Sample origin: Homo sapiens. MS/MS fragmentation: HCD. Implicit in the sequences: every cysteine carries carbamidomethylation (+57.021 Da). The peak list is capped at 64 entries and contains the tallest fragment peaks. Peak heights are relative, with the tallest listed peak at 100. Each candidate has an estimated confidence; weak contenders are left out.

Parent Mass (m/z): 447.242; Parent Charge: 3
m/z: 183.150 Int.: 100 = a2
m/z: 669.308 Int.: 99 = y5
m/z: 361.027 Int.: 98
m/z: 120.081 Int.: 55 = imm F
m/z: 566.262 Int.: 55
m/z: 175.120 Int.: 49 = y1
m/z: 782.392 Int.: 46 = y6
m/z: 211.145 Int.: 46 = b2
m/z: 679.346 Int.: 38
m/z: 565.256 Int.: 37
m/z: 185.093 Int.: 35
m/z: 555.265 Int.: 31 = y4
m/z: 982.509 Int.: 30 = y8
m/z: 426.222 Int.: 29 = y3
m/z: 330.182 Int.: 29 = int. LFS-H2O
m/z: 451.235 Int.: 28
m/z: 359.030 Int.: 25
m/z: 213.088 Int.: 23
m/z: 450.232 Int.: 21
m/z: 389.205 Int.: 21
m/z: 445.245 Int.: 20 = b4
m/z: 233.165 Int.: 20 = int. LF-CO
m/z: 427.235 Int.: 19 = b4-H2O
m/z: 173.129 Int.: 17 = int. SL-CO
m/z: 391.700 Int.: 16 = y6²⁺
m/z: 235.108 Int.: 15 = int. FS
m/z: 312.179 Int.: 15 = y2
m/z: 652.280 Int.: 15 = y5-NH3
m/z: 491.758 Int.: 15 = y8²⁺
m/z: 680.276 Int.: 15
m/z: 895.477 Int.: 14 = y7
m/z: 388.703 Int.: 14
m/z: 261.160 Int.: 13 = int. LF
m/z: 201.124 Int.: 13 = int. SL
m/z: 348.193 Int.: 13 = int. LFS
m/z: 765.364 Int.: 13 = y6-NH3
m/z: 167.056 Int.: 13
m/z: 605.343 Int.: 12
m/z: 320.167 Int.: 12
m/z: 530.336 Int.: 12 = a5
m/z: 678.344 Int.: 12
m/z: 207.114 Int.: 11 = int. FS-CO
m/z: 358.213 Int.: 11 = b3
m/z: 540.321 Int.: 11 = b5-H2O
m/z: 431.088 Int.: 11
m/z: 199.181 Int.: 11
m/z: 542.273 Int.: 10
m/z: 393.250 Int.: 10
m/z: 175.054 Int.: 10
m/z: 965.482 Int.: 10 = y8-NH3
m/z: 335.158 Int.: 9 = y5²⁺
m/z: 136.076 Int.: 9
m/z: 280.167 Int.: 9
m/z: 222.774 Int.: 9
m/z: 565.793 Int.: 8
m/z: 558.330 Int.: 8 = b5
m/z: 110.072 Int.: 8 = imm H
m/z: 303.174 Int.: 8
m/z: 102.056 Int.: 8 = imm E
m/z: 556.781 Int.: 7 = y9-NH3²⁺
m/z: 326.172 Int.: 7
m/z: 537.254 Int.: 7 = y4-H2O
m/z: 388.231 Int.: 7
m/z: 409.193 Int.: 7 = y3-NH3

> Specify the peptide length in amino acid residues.
It contains 11 residues.

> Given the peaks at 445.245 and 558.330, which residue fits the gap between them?
Observed 113.085, residue mass 113.084, matched to leucine or isoleucine (L/I).

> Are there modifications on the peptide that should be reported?
Negative.

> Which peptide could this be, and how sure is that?
* PLFSLLNENHR (firm, 99%)

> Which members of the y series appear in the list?
y1, y2, y3, y4, y5, y6, y7 and y8.

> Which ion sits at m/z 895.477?
The peak at m/z 895.477 is y7: the last 7 residues (LLNENHR), charge 1+.

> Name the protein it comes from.
26S proteasome non-ATPase regulatory subunit 5 (PSMD5, Q16401), residues 48 to 58.